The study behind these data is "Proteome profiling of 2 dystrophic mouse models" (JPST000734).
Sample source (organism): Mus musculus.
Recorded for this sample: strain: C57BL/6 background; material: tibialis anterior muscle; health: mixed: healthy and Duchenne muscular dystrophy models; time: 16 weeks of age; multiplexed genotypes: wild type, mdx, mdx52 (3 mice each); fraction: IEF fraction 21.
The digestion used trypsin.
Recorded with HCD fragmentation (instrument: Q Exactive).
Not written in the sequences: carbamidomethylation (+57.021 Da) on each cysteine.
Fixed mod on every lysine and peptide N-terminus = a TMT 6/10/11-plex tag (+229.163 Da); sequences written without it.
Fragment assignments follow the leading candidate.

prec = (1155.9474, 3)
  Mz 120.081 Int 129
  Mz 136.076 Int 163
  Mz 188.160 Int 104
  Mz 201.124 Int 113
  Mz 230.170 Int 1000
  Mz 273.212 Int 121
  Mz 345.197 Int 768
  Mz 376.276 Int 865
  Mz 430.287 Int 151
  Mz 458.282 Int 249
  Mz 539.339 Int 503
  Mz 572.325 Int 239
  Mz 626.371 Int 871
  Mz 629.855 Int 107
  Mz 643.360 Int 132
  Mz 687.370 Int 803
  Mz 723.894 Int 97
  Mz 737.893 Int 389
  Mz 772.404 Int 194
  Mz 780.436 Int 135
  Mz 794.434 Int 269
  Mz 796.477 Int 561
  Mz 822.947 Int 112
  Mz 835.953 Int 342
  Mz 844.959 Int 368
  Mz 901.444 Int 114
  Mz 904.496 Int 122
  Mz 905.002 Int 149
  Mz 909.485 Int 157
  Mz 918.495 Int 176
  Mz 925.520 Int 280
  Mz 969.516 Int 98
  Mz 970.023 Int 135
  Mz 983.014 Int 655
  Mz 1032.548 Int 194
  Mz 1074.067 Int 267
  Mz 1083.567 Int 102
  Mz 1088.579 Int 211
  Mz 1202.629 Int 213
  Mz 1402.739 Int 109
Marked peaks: 230.170 = tag ion, 626.371 = y3, 376.276 = y1, 687.370 = b8 2+, 345.197 = b1, 983.014 = b13 2+, 796.477 = y5, 539.339 = y2, 737.893 = b9 2+, 844.959 = b11 2+, 835.953 = b11-H2O 2+, 925.520 = y6, 794.434 = b10 2+, 1074.067 = b15-H2O 2+, 458.282 = b2, 572.325 = b3, 1202.629 = y8, 1088.579 = y7, 772.404 = b5, 1032.548 = b14 2+, 918.495 = b12 2+, 136.076 = immonium Y, 909.485 = b12-H2O 2+, 430.287 = a2, 643.360 = b4, 120.081 = immonium F, 901.444 = b6, 201.124 = internal-VT, 1402.739 = y10, 629.855 = b7 2+
Peptide call: DINAEEKDTITFEVTVNYEGISYK
Confidence: very strong, 99%
Elemental formula: C147[13C]12H248N31[15N]3O51 | Monoisotopic mass: 3464.8171 Da | Share of listed intensity explained: 90% | Bond coverage: 21 of 23 | Protein: Titin (Ttn, A2ASS6) | Residues: 2983-3006